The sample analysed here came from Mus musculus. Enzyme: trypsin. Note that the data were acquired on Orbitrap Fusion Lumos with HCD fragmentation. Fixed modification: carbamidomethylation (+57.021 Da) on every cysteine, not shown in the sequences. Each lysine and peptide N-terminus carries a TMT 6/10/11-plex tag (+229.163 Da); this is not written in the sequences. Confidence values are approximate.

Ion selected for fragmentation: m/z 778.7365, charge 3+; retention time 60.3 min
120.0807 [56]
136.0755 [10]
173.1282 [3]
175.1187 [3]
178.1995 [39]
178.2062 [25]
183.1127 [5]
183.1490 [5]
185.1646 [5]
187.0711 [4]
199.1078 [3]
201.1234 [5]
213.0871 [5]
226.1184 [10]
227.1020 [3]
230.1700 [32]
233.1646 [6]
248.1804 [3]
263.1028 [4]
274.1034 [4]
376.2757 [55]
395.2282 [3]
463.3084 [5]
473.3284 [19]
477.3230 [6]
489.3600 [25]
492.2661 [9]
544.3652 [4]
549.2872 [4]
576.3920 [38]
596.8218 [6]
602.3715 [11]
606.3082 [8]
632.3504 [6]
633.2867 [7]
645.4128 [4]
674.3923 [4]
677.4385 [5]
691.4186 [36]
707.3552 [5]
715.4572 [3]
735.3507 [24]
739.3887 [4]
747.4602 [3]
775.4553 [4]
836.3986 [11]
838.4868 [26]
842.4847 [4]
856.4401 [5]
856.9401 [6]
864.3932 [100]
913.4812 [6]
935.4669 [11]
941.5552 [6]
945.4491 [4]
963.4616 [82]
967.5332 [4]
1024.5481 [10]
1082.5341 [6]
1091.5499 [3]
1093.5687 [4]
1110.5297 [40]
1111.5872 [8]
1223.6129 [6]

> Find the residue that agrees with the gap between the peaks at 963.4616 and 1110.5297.
With a residue mass of 147.0684, phenylalanine (F) matches the gap of 147.0681.

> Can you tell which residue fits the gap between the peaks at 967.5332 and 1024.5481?
The distance between the peaks is 57.0149, which fits the residue mass of glycine (G), 57.0215.

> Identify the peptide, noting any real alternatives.
1. FDGGEEVFLSGEFN[Deamidated]SLK, very strong

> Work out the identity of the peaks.
120.0807 -> immonium F; 173.1282 -> LS-CO internal; 183.1127 -> LS-H2O internal; 187.0711 -> GE internal; 201.1234 -> LS internal; 230.1700 -> intact tag; 263.1028 -> FN[Deamidated] internal; 274.1034 -> SGE internal; 376.2757 -> y1; 489.3600 -> y2; 492.2661 -> b2; 549.2872 -> b3; 576.3920 -> y3; 606.3082 -> b4; 674.3923 -> y4-NH3; 691.4186 -> y4; 707.3552 -> a5; 735.3507 -> b5; 836.3986 -> a6; 838.4868 -> y5; 856.4401 -> y13-NH3++; 856.9401 -> y13-NH3++ 13C; 864.3932 -> b6; 935.4669 -> a7; 945.4491 -> b7-H2O; 963.4616 -> b7; 967.5332 -> y6; 1024.5481 -> y7; 1082.5341 -> a8; 1093.5687 -> y8-H2O; 1110.5297 -> b8; 1111.5872 -> y8; 1223.6129 -> b9

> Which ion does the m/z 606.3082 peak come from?
m/z 606.3082, ion b4, the first 4 residues (FDGG), charge 1+.

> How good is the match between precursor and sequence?
The error is +1.9 ppm relative to the theoretical m/z of 778.7350.